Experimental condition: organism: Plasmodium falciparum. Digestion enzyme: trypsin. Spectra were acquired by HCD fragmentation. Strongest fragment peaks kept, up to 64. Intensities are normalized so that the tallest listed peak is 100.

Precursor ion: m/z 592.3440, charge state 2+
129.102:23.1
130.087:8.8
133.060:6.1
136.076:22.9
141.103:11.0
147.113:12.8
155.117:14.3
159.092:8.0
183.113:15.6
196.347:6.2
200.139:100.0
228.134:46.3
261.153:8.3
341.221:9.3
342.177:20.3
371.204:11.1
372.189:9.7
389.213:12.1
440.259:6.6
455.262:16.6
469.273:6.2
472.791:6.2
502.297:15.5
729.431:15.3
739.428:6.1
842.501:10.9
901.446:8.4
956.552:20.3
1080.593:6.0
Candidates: {"NININIIQNK": "near certain"}
PTMs: none | Molecular formula: C51H90N16O16 | Theoretical neutral mass: 1182.6721 Da | Precursor error: +1.2 ppm | Matched intensity: 71% | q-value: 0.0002 | Neutral mass: 1182.673 Da | Order not shown by the fragments: N1-I2, N5-I6
Fragment assignments: 129.102 [y1-H2O]; 130.087 [y1-NH3]; 147.113 [y1]; 200.139 [a2]; 228.134 [b2]; 261.153 [y2]; 342.177 [b3]; 371.204 [y3-H2O]; 372.189 [y3-NH3]; 389.213 [y3]; 455.262 [b4]; 502.297 [y4]; 729.431 [y6]; 842.501 [y7]; 956.552 [y8]